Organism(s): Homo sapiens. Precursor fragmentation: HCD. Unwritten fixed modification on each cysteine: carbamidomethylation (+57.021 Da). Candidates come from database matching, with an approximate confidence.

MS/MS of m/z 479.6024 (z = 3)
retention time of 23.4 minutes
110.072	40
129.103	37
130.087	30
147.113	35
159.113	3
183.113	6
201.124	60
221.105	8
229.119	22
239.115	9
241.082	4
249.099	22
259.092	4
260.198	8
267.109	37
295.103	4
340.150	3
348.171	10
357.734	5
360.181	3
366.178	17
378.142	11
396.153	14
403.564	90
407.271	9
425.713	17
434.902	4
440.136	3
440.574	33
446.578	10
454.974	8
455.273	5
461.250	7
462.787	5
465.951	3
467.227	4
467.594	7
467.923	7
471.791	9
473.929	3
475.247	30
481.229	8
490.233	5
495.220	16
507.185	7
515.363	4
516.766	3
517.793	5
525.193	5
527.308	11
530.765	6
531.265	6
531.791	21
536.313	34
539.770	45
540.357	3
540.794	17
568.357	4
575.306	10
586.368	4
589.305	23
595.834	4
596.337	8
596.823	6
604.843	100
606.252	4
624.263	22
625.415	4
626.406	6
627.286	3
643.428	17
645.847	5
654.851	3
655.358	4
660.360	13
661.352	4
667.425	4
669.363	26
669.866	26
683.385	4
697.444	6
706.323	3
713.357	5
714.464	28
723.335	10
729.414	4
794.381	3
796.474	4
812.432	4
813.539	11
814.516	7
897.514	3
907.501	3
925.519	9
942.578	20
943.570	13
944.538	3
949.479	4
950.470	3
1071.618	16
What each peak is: 147.113: y1, 260.198: y2, 515.363: y4, 643.428: y5, 714.464: y6, 357.734: y6²⁺, 813.539: y7, 407.271: y7²⁺, 942.578: y8, 471.791: y8²⁺, 1071.618: y9, 536.313: y9²⁺, 604.843: y10²⁺, 403.564: y10³⁺, 669.363: y11²⁺, 446.578: y11³⁺, 229.119: b2, 366.178: b3, 495.220: b4, 624.263: b5, 723.335: b6, 539.770: b9²⁺, 589.305: b10²⁺, 645.847: b11²⁺, 129.103: y1-H2O, 130.087: y1-NH3, 626.406: y5-NH3, 697.444: y6-NH3, 462.787: y8-H2O²⁺, 527.308: y9-H2O²⁺, 595.834: y10-H2O²⁺, 660.360: y11-H2O²⁺, 348.171: b3-H2O, 606.252: b5-H2O, 530.765: b9-H2O²⁺, 201.124: a2, 467.227: a4, 473.929: prec-NH3³⁺, 239.115: internal EH-CO, 241.082: internal EE-H2O, 249.099: internal EH-H2O, 259.092: internal EE, 267.109: internal EH, 378.142: internal EHE-H2O, 396.153: internal EHE, 455.273: internal VAQR, 525.193: internal EHEE, 110.072: immonium H, 531.265: b9-H2O²⁺ M+1, 669.866: y11²⁺ M+1
Proposed sequence: VEHEEVAQRVIK
Match confidence: confident
Mods: none; Chemical formula: C62H105N19O20; Calculated mass: 1435.7783 Da; Error: +4.9 ppm; Intensity explained: 74%; Cleavages seen: 11 of 11; Protein match: Transmembrane and coiled-coil domain-containing protein 3 (TMCO3, Q6UWJ1); Protein positions: 23-34; Species: Homo sapiens; Precursor neutral mass: 1435.785 Da; Order not fixed by the main ion series: none